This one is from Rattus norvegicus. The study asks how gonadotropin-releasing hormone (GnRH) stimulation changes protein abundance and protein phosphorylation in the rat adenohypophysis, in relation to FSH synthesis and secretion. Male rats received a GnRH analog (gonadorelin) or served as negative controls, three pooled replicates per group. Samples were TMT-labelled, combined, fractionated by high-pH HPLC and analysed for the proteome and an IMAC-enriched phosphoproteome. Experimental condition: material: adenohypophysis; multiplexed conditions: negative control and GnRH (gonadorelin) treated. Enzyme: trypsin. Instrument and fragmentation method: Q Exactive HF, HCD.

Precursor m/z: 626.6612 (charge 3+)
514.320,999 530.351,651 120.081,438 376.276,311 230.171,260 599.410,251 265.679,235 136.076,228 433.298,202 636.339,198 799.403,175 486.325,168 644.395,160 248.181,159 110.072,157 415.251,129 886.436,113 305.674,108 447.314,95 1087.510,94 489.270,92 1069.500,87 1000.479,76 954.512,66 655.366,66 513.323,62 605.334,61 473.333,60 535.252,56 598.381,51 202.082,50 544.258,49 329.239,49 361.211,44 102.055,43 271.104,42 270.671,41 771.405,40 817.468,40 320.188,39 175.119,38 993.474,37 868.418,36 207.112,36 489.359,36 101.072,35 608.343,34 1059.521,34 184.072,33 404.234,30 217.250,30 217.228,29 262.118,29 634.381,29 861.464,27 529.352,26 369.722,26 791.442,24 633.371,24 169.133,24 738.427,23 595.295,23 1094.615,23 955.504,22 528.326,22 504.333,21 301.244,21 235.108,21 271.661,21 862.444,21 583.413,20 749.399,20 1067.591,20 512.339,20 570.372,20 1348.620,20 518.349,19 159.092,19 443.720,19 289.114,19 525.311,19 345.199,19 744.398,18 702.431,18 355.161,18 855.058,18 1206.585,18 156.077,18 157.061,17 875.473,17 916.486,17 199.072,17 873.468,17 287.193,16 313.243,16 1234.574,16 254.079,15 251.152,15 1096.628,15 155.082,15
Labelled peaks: 376.276: y1, 433.298: y2, 530.351: y3, 265.679: y3 2+, 644.395: y4, 329.239: b1, 489.270: b2, 636.339: b3, 799.403: b4, 886.436: b5, 1000.479: b6, 1087.510: b7, 1234.574: b8, 1348.620: b9, 512.339: y3-H2O, 513.323: y3-NH3, 861.464: y6-NH3, 868.418: b5-H2O, 1069.500: b7-H2O, 301.244: a1, 608.343: a3, 771.405: a4, 1059.521: a7, 1206.585: a8, 155.082: int. PG, 184.072: int. SN-H2O, 202.082: int. SN, 207.112: int. SF-CO, 235.108: int. SF, 262.118: int. FN, 271.104: int. SNS-H2O, 289.114: int. SNS, 120.081: imm F, 136.076: imm Y, 230.171: cleaved tag
Proposed sequence: [+229.1629]-VC[+57.0215]FYSNSFNPGK[+229.1629], probability 99%
Mods: a TMT 6/10/11-plex tag on the N-terminus, carbamidomethylation on C2 and a TMT 6/10/11-plex tag on K12; Molecular formula: C80[13C]8H130N18[15N]2O23S; Precursor mass error: +3.7 ppm; Explained intensity: 52%; Source protein: Protein-tyrosine kinase 2-beta (Ptk2b, P70600); Species: Rattus norvegicus; Order not fixed by the main ion series: none